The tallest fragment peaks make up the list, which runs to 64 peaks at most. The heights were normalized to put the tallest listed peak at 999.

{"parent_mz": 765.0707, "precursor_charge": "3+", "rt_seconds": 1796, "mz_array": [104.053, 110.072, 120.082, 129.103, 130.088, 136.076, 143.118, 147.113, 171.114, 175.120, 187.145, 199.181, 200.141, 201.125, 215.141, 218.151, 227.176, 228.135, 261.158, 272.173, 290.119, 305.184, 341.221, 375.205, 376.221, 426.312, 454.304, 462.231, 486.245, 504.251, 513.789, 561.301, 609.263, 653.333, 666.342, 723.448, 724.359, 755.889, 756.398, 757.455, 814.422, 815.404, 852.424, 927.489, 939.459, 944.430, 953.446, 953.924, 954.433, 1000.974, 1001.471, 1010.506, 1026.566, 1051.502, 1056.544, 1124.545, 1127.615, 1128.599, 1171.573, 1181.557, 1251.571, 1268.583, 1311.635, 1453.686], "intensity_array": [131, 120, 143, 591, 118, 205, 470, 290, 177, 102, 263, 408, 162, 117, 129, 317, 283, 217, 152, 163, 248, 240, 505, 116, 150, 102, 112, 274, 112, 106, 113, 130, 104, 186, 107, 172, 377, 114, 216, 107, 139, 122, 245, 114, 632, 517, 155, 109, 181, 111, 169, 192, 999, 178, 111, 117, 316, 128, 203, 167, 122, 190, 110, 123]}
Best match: IINITSVVGQSGNASQANYASAK [firm, 99%]
Molecular formula: C97H161N29O35
Precursor error: +8.4 ppm
Intensity explained: 45%
Backbone bonds with an ion: 16 of 22
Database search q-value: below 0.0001
Neutral mass: 2292.190 Da
Order not fixed by the main ion series: T5-V8, G9-Q10, N18-Y19
Ions assigned: 129.103 -> y1-H2O; 130.088 -> y1-NH3; 136.076 -> immonium Y; 147.113 -> y1; 199.181 -> a2; 200.141 -> y2-H2O; 201.125 -> y2-NH3; 218.151 -> y2; 227.176 -> b2; 305.184 -> y3; 341.221 -> b3; 376.221 -> y4; 426.312 -> a4; 454.304 -> b4; 653.333 -> y6; 723.448 -> b7-H2O; 724.359 -> y7; 852.424 -> y8; 939.459 -> y9; 1010.506 -> y10; 1124.545 -> y11; 1181.557 -> y12; 1251.571 -> y13-NH3; 1268.583 -> y13; 1453.686 -> y15
Probably co-isolated: TGMLTPSQESLIPR [z=2] - 175.120 -> y1; 272.173 -> y2; 290.119 -> b3; 504.251 -> b5; 1026.566 -> y9; 1127.615 -> y10

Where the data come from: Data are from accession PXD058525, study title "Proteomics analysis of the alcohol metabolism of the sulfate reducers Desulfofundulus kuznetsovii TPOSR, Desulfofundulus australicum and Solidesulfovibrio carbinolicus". Recorded for this sample: material: cells; genotype: wild type; treatment: electron donor: methanol; dose: 20 mM; medium: sulfate basal medium with cobalt and vitamin B12; time: mid-exponential phase. Digestion enzyme: trypsin. The fragmentation method was HCD, and the measurements were made on Orbitrap Exploris 480.